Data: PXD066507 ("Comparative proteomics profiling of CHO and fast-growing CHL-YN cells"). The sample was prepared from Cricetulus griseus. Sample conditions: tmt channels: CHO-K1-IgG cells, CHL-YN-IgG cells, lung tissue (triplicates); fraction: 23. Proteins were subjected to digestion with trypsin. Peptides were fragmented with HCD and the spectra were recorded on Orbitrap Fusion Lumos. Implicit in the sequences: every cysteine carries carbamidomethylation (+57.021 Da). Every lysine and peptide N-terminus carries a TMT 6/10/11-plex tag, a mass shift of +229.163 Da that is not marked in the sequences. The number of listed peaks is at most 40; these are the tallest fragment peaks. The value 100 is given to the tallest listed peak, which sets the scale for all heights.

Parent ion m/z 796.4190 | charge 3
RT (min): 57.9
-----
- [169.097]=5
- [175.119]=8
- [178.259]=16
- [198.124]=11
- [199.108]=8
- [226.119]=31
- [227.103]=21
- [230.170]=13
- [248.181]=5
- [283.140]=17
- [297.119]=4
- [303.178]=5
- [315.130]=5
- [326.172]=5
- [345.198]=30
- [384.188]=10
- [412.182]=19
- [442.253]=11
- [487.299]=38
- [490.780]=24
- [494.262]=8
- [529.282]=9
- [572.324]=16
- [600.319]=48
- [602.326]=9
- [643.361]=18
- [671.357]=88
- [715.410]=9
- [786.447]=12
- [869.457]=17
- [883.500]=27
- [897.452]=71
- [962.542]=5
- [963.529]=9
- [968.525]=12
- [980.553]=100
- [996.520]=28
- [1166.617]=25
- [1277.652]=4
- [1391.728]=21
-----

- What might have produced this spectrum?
  * DPSAAPEVPQGEPPALDALQR (confidence 99%)

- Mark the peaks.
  [(169.097, "internal-AP"), (175.119, "y1"), (198.124, "internal-PQ-CO"), (199.108, "internal-PE-CO"), (226.119, "internal-PQ"), (227.103, "internal-PE"), (230.170, "intact tag"), (283.140, "internal-PQG"), (297.119, "internal-QGE-H2O"), (303.178, "y2"), (315.130, "internal-QGE"), (326.172, "internal-PEV"), (345.198, "b1"), (412.182, "internal-PQGE"), (442.253, "b2"), (487.299, "y4"), (490.780, "y9++"), (494.262, "internal-PPALD"), (529.282, "b3"), (572.324, "a4"), (600.319, "b4"), (602.326, "y5"), (643.361, "a5"), (671.357, "b5"), (715.410, "y6"), (786.447, "y7"), (869.457, "a7"), (883.500, "y8"), (897.452, "b7"), (962.542, "y9-H2O"), (963.529, "y9-NH3"), (968.525, "a8"), (980.553, "y9"), (996.520, "b8"), (1166.617, "y11"), (1277.652, "y12-NH3"), (1391.728, "y13")]

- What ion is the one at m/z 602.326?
  The annotation at m/z 602.326 is y5, which stands for the last 5 residues (DALQR), charge 1+.

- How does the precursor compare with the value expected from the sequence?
  Computed m/z 796.4183, giving +0.8 ppm error.

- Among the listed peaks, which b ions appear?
  b1, b2, b3, b4, b5, b7 and b8.